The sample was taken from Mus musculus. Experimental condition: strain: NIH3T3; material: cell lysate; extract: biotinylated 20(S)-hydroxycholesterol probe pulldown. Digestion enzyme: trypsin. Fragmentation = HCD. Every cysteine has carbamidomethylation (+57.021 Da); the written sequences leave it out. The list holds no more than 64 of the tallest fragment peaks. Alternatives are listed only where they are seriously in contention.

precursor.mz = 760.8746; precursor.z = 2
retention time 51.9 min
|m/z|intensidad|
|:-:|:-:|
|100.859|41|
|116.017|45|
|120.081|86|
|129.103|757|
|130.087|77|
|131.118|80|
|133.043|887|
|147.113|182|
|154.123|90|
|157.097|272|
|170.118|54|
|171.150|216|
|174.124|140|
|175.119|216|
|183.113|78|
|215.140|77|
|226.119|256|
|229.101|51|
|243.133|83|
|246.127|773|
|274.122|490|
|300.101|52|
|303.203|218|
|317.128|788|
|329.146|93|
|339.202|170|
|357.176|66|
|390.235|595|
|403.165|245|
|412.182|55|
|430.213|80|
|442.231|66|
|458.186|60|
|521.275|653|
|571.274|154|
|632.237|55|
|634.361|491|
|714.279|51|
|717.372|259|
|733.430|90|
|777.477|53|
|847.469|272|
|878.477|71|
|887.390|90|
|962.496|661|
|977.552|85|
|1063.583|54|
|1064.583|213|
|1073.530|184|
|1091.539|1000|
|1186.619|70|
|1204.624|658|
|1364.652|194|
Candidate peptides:
1. [Carbamyl]-ICLEDNVLMSGVK | 0.70
2. anything else | 0.30
Neutral mass: 1519.735 Da
Ion assignments: y10 (1091.539), immonium C(cam) (133.043), b2 (317.128), internal CL-CO (246.127), a1 (129.103), y9 (962.496), y11 (1204.624), y5 (521.275), y4 (390.235), y6 (634.361), internal CL (274.122), y8 (847.469), b1 (157.097), internal CLE (403.165), y3 (303.203), y12 (1364.652), y10-H2O (1073.530), y1 (147.113), internal DNV (329.146), b7 (887.390), y7 (733.430), internal LE (243.133), b3 (430.213), internal LE-CO (215.140), y1-NH3 (130.087), y11-H2O (1186.619), internal DNVL (442.231), internal EDNV (458.186)